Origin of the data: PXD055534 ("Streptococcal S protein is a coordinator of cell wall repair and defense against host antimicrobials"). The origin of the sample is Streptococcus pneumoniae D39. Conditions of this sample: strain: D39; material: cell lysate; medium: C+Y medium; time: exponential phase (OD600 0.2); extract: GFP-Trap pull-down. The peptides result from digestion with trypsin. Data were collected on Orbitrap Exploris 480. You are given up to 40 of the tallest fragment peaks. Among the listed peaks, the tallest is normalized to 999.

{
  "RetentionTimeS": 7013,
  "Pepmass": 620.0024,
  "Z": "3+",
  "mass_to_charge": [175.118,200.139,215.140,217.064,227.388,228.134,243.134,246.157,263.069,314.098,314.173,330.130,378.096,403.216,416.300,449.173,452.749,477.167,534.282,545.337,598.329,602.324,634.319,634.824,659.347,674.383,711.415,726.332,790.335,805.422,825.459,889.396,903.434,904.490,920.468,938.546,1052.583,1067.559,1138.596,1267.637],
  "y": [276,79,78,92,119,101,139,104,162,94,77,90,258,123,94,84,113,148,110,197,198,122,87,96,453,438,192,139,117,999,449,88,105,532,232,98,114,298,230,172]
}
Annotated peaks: {"y1": 175.118, "a2": 200.139, "b2": 228.134, "y2": 246.157, "int(LEA)": 314.173, "b5": 598.329, "y5": 602.324, "y6": 659.347, "b6": 711.415, "b7": 825.459, "y8-NH3": 903.434, "y8": 920.468, "b8": 938.546, "b9": 1052.583}
Likeliest peptide: NIRDVLNLNFGNLEAR (favoured); alternatively NIRDVLNINFGNLEAR (outside chance)
The I/L forms fit the peaks equally well.
Neutral mass: 1856.985 Da